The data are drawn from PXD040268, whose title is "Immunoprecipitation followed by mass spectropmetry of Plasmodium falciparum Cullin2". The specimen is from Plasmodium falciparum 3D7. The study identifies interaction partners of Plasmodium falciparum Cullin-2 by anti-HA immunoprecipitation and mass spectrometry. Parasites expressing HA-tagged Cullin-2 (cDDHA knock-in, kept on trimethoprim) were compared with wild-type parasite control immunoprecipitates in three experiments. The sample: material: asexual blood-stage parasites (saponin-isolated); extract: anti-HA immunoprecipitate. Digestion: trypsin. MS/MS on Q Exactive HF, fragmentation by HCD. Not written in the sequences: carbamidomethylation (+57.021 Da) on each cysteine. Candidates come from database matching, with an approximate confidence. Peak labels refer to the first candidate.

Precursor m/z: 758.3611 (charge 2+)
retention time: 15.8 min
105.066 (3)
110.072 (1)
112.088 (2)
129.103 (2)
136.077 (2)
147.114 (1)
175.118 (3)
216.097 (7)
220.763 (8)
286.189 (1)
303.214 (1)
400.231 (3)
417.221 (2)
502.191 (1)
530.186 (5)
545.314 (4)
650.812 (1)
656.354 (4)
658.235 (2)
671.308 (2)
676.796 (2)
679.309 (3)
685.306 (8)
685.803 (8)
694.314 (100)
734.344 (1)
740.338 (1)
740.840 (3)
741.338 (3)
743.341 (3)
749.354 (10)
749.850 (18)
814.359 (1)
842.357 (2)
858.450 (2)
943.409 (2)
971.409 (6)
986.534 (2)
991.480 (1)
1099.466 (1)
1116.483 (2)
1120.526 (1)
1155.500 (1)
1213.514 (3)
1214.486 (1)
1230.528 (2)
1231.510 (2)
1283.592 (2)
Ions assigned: [(147.114, "y1"), (303.214, "y2"), (545.314, "y4"), (986.534, "y8"), (650.812, "y10^2"), (216.097, "b2"), (530.186, "b4"), (658.235, "b5"), (842.357, "b7"), (971.409, "b8"), (1099.466, "b9"), (1213.514, "b10"), (685.306, "b11^2"), (129.103, "y1-H2O"), (286.189, "y2-NH3"), (400.231, "y3-NH3"), (656.354, "y5-H2O"), (1120.526, "y9-NH3"), (1283.592, "y10-NH3"), (676.796, "b11-NH3^2"), (502.191, "a4"), (943.409, "a8"), (749.354, "p-H2O^2"), (749.850, "p-NH3^2"), (112.088, "Imm-R-NH3"), (136.077, "Imm-Y"), (685.803, "b11^2 isotope")]
Top candidate: SQYEQLAEQNRK, carrying a sodium ion in place of a proton (+21.982 Da) at an undetermined site - 0.90
Organism: Homo sapiens